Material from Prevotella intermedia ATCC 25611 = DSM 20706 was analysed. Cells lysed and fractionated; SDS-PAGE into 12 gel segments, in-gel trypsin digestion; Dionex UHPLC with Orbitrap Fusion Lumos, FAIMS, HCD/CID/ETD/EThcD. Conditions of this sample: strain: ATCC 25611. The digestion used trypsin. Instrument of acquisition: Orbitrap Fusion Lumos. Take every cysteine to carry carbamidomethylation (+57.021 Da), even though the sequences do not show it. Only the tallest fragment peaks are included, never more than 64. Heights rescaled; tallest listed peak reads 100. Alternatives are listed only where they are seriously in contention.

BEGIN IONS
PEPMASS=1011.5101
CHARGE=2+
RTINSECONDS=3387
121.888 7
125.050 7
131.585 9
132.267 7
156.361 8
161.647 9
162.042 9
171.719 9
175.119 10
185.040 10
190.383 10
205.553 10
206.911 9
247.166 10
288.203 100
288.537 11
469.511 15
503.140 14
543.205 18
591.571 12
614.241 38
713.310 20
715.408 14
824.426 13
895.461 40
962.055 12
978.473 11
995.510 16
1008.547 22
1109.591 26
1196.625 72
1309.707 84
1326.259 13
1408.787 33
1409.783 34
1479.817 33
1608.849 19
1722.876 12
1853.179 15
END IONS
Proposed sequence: DPSNEAVLSTLASTYNALR
Assignment confidence: confident
Chemical formula: C86H140N24O32 | Share of listed intensity explained: 68% | Bond coverage: 11 of 18 | Peptide ends: one end was not made by the enzyme
Identified fragments:
- 175.119: y1+
- 288.203: y2+
- 543.205: b5+
- 614.241: b6+
- 713.310: b7+
- 824.426: y7+
- 895.461: y8+
- 1008.547: y9+
- 1109.591: y10+
- 1196.625: y11+
- 1309.707: y12+
- 1408.787: y13+
- 1409.783: y13+ isotope
- 1479.817: y14+
- 1608.849: y15+